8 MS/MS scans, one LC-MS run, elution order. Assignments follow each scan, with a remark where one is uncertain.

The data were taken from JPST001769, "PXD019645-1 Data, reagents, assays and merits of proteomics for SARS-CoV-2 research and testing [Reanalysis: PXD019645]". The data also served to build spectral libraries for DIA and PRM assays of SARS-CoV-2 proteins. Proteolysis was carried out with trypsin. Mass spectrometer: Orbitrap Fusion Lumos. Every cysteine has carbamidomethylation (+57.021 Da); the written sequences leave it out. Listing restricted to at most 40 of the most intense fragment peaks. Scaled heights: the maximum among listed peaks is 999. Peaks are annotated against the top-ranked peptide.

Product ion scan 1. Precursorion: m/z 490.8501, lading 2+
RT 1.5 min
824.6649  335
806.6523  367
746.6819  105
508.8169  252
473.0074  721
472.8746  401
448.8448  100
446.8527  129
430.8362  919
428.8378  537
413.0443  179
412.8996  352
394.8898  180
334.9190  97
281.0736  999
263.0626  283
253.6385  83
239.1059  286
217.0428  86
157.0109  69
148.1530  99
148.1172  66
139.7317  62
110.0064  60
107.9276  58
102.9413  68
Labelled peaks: nothing assigned
Suggested sequence: no confident match
Neutral mass: 979.686 Da

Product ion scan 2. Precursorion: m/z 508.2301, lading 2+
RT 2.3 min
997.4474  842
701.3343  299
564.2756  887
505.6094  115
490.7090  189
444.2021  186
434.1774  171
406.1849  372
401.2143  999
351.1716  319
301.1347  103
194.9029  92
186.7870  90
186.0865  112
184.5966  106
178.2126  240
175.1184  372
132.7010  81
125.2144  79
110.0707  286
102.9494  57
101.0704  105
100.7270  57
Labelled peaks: nothing assigned
Suggested sequence: unknown
Neutral mass: 1014.446 Da

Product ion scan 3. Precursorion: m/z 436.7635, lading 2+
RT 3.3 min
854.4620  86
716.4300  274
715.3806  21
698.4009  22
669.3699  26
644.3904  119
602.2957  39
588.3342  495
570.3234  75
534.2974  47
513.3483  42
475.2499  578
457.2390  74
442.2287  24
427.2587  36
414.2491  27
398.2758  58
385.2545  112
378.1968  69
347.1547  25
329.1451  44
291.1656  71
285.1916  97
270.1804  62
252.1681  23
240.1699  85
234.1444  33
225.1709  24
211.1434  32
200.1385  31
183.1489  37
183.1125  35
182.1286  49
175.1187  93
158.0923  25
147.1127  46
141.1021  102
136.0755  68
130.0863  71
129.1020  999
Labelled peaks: nothing assigned
Suggested sequence: none found
Neutral mass: 871.512 Da

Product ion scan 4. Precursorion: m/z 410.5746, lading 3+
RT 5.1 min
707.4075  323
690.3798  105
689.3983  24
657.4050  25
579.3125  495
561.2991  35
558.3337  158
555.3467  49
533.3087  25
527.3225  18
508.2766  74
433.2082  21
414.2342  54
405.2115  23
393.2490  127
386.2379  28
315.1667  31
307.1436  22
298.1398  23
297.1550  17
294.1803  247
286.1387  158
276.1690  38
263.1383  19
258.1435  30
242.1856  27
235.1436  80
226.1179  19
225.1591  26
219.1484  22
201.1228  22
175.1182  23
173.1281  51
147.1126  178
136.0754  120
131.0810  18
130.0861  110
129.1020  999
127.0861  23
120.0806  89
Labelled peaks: nothing assigned
Suggested sequence: unidentified
Neutral mass: 1228.702 Da

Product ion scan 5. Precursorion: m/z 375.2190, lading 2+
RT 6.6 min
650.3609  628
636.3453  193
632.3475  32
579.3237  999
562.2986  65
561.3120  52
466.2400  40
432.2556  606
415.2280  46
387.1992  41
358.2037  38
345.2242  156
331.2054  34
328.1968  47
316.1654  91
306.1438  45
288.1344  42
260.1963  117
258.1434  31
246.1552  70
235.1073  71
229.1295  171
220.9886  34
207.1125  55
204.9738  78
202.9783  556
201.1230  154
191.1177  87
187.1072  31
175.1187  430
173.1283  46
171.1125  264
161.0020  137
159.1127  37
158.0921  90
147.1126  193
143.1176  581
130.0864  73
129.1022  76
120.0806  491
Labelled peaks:
175.12	y1
246.16	y2
345.22	y3
432.26	y4
579.32	y5
650.36	y6
171.11	b2
158.09	y1-NH3
229.13	y2-NH3
328.20	y3-NH3
415.23	y4-NH3
561.31	y5-H2O
562.30	y5-NH3
632.35	y6-H2O
387.20	b4-H2O
143.12	a2
159.11	internal SV-CO
187.11	internal SV
207.11	internal FS-CO
235.11	internal FS
258.14	internal SVA
288.13	internal AFS-H2O
306.14	internal AFS
120.08	immonium F
Suggested sequence: VAFSVAR
Estimated probability: 95%
Monoisotopic mass: 748.4232 Da; Mass error: +0.4 ppm; Bond coverage: 6 of 6; Neutral mass: 748.423 Da

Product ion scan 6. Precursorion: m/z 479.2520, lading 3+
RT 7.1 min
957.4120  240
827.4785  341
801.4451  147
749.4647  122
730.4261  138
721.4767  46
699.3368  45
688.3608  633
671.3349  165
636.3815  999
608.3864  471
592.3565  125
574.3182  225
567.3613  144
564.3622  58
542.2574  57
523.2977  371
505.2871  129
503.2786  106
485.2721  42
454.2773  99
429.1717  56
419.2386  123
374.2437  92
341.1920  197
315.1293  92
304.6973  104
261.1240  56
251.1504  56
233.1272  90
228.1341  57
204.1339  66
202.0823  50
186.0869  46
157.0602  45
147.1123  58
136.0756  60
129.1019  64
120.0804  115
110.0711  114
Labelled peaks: nothing assigned
Suggested sequence: unknown
Neutral mass: 1434.734 Da

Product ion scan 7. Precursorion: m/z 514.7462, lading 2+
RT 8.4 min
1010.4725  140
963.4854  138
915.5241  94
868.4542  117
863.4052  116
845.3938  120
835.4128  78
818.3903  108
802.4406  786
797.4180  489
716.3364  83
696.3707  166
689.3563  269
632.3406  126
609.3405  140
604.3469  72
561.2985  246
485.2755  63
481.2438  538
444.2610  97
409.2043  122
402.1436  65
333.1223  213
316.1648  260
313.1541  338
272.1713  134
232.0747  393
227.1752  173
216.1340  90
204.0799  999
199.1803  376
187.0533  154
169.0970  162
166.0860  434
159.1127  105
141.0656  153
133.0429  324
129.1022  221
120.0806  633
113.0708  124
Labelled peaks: nothing assigned
Suggested sequence: unassigned
Neutral mass: 1027.478 Da

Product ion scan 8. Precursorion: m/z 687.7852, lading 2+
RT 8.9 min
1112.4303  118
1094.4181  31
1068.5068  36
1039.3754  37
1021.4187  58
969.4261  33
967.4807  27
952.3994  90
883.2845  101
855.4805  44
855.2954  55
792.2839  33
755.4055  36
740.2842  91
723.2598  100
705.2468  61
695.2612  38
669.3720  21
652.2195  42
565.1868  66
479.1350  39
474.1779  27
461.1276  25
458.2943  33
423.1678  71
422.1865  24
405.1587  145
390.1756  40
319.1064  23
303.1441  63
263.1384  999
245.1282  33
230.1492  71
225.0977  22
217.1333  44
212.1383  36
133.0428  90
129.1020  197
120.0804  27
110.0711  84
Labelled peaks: nothing assigned
Suggested sequence: not identified
Neutral mass: 1373.556 Da